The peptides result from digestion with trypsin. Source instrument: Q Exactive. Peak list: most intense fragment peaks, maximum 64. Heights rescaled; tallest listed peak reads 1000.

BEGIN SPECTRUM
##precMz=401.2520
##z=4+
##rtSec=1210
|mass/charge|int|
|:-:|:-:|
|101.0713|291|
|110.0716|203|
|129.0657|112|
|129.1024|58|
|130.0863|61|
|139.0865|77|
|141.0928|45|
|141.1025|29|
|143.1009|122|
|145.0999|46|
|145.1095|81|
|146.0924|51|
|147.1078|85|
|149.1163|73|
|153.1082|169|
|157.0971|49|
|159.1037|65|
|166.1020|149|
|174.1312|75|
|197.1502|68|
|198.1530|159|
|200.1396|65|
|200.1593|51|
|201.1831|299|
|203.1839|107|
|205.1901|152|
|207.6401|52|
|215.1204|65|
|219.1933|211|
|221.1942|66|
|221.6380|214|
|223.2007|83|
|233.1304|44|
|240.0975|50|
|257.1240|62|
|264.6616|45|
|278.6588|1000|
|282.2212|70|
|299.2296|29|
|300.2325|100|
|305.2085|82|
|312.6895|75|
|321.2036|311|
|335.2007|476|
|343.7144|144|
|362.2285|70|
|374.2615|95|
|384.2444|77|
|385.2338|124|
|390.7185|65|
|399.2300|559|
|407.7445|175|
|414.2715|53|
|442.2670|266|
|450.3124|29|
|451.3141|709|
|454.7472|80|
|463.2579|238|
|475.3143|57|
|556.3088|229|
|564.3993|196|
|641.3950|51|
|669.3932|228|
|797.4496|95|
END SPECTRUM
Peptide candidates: {"[iTRAQ8plex]-HNIQQLLK[iTRAQ8plex]": "70%", "[iTRAQ8plex]-HNIQQILK[iTRAQ8plex]": "30%"}
I/L variants: identical fragment masses.
Measured neutral mass: 1600.979 Da
Matched peaks (best match):
451.3141  y1
564.3993  y2
442.2670  b1
221.6380  b1 2+
556.3088  b2
278.6588  b2 2+
669.3932  b3
335.2007  b3 2+
797.4496  b4
399.2300  b4 2+
463.2579  b5 2+
390.7185  b4-NH3 2+
454.7472  b5-NH3 2+
414.2715  a1
641.3950  a3
257.1240  int QQ
101.0713  immonium Q
110.0716  immonium H
305.2085  whole tag